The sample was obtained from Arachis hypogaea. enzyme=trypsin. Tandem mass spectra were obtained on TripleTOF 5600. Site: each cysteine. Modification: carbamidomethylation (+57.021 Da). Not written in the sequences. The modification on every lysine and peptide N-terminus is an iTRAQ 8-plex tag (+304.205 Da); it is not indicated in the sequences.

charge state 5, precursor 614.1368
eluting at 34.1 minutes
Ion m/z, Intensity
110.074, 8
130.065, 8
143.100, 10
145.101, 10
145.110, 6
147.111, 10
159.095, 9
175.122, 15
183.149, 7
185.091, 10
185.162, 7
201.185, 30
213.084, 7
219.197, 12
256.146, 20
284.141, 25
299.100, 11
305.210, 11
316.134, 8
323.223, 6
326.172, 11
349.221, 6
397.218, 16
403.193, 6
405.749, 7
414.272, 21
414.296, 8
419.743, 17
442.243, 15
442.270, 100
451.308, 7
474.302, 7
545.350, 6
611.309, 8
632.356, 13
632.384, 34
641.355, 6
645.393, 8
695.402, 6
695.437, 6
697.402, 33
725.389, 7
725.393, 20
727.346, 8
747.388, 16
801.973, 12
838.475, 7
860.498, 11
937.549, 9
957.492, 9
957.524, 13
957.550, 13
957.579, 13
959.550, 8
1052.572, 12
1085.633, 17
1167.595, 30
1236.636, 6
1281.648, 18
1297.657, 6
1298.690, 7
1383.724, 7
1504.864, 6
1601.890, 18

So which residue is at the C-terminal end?
Arginine, written R.

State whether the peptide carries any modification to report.
No, none to report.

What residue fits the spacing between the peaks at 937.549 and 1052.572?
Measured gap 115.023 versus residue mass 115.027: a match to aspartate (D).

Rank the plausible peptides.
HPWIVDDNIAPDKPLDSAVLSR [near certain, 99%]

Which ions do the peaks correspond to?
110.074,imm(H)
159.095,imm(W)
175.122,y(1)+
185.091,int PD-CO
213.084,int PD
305.210,whole tag
397.218,int PWI
414.272,a(1)+
419.743,b(4)++
442.270,b(1)+
474.302,y(4)+
545.350,y(5)+
632.384,y(6)+
697.402,a(3)+
725.393,b(3)+
747.388,y(7)+
838.475,b(4)+
860.498,y(8)+
937.549,b(5)+
957.524,y(9)+
1052.572,b(6)+
1167.595,b(7)+
1281.648,b(8)+
1504.864,y(11)+
1601.890,y(12)+

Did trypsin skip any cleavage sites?
Count: 0.

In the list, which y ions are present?
y1, y4, y5, y6, y7, y8, y9, y11 and y12.